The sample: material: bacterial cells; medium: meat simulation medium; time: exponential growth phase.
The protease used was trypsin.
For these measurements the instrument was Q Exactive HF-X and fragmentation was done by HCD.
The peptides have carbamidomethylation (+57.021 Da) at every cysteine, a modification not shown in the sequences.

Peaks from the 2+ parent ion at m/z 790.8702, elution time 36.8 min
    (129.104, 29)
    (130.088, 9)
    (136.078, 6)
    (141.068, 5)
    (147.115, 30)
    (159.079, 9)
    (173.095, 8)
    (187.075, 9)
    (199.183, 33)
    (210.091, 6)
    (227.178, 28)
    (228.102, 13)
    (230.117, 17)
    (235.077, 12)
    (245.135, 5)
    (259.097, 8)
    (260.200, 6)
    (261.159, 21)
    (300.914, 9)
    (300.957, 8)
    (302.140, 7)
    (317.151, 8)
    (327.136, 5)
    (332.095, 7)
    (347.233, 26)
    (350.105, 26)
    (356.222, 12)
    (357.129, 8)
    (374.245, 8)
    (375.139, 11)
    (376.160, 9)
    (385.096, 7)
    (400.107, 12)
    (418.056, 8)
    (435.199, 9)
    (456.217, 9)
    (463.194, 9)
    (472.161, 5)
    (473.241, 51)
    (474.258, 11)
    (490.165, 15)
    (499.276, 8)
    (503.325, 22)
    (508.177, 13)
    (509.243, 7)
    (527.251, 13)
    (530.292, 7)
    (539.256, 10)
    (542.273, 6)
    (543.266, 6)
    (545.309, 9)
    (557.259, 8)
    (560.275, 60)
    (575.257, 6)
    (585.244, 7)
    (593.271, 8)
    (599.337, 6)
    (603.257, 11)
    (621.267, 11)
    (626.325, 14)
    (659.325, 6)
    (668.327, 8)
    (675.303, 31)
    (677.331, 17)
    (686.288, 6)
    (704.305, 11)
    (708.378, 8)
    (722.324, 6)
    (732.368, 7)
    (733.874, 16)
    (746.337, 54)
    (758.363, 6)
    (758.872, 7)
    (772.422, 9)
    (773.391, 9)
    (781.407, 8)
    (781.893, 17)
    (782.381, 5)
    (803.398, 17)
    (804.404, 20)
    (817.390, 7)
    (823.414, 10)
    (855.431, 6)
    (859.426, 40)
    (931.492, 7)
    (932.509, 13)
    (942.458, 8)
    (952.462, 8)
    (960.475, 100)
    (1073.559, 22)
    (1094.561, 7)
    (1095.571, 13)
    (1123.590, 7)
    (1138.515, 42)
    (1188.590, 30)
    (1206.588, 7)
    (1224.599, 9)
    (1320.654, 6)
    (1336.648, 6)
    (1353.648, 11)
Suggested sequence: GTSM[+15.9949]DITLADSPDNK
Estimated confidence: 0.99
Error: +14.1 ppm
Cleavages seen: 11 of 14
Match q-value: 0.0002
Protein: DUF4097 family beta strand repeat-containing protein (RAK27_15330, A0AAW9K934)
Observed mass: 1579.726 Da
Fragment assignments:
y1-H2O	129.10
y1-NH3	130.09
b2-H2O	141.07
y1	147.12
b2	159.08
int(AD)	187.08
b3-H2O	228.10
int(SM[+15.9949])	235.08
y2	261.16
int(PDN)	327.14
int(SM[+15.9949]D-H2O)	332.10
int(SM[+15.9949]D)	350.11
b4-H2O	375.14
int(M[+15.9949]DI)	376.16
y4-NH3	456.22
int(SM[+15.9949]DI)	463.19
y4	473.24
b5-H2O	490.17
b5	508.18
b6-CH4SO	557.26
y5	560.28
a6	593.27
b6-H2O	603.26
b6	621.27
y6	675.30
b7-H2O	704.31
y7	746.34
prec-CH4SO^2	758.87
b8-H2O	817.39
y8	859.43
y9-H2O	942.46
y9	960.48
y10	1073.56
y11	1188.59